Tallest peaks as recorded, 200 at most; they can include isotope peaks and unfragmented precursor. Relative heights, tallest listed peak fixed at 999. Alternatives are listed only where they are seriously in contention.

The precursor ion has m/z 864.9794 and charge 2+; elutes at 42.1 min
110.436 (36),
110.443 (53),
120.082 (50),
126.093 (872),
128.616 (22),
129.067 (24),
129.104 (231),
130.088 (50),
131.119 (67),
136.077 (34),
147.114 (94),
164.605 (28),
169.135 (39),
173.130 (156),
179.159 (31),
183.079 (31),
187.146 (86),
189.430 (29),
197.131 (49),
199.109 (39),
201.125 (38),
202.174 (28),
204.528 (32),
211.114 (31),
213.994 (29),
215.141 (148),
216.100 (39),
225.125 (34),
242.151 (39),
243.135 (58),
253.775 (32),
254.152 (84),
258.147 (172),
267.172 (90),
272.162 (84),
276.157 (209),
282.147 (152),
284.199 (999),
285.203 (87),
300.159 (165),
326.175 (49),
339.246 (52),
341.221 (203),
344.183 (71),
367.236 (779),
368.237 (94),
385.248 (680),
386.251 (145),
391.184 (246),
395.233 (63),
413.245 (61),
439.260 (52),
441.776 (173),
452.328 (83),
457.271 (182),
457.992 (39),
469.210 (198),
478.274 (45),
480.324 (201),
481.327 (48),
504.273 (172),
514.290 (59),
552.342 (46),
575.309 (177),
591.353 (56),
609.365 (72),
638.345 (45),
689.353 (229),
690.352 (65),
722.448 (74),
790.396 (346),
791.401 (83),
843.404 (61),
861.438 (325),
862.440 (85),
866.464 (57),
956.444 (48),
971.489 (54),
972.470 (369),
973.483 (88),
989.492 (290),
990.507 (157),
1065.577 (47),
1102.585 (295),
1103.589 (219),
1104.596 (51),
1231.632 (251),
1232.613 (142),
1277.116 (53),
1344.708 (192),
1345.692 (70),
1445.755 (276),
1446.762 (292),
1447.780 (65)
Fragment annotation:
ion	m/z
b2	284.199
b3-H2O	367.236
b3	385.248
y9-NH3	972.470
y7	790.396
y8	861.438
y10	1102.585
y13 isotope	1446.762
y9	989.492
y13	1445.755
y11	1231.632
y3	391.184
y1-H2O	129.104
y6	689.353
y10 isotope	1103.589
y2	276.157
b4-H2O	480.324
y12	1344.708
int(TIEI)	457.271
y5	575.309
y4	504.273
y2-H2O	258.147
int(ALD)	300.159
int(TI)	215.141
b3 isotope	386.251
y1	147.114
b3-H2O isotope	368.237
b2-NH3	267.172
b2 isotope	285.203
int(TI-CO)	187.146
y8 isotope	862.440
y7 isotope	791.401
b6-H2O	722.448
b5-H2O	609.365
int(TIE)	344.183
y6 isotope	690.352
int(IE)	243.135
y9-H2O	971.489
y10 2nd isotope	1104.596
y1-NH3	130.088
int(TI-H2O)	197.131
int(TIE-H2O)	326.175
b4-H2O isotope	481.327
int(IQ)	242.151
int(TN)	216.100
int(IE-H2O)	225.125
What it could be:
1. [Acetyl]-LKTIEIQATNALDEK | very likely
2. LK[Acetyl]TIEIQATNALDEK | long shot
PTMs: acetylation on the N-terminus
Chemical formula: C75H129N19O27
Error: +7.9 ppm
Matched intensity: 69%
Protein: Leucine zipper transcription factor-like protein 1 (LZTFL1, Q9NQ48)
Location: 168-182
Species: Homo sapiens

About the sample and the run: The analysed material came from Homo sapiens. The proteins had been digested by trypsin. Fragmentation used: HCD.